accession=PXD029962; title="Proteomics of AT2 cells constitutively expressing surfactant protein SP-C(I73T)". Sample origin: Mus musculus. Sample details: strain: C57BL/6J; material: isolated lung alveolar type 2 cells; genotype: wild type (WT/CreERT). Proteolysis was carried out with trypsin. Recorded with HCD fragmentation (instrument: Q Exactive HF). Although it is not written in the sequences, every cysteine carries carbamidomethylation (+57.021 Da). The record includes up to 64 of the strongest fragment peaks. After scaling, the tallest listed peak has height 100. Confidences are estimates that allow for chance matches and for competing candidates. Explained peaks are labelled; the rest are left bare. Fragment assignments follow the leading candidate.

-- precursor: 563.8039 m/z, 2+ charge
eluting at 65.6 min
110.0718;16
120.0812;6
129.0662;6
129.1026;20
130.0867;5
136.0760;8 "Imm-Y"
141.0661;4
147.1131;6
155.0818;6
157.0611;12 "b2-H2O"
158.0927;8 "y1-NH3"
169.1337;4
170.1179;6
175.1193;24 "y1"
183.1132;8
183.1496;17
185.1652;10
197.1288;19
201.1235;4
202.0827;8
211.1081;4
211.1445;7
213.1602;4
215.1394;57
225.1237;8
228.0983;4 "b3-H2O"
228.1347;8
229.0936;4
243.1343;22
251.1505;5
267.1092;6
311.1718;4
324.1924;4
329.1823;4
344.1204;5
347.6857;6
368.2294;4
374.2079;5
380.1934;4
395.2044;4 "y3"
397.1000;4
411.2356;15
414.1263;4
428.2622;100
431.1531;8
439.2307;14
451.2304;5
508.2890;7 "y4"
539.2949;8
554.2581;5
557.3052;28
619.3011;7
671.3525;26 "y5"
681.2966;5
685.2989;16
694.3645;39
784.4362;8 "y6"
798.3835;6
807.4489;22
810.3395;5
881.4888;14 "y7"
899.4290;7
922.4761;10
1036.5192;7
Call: SSAPIYLYGR
Conf.: 0.90
PTMs: none | Formula: C52H79N13O15 | Calculated monoisotopic mass: 1125.5819 Da | Error: +10.1 ppm | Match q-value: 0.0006 | Protein match: Oxygen-regulated protein 1 (Rp1, A0A140LHJ6) | Protein's organism: Mus musculus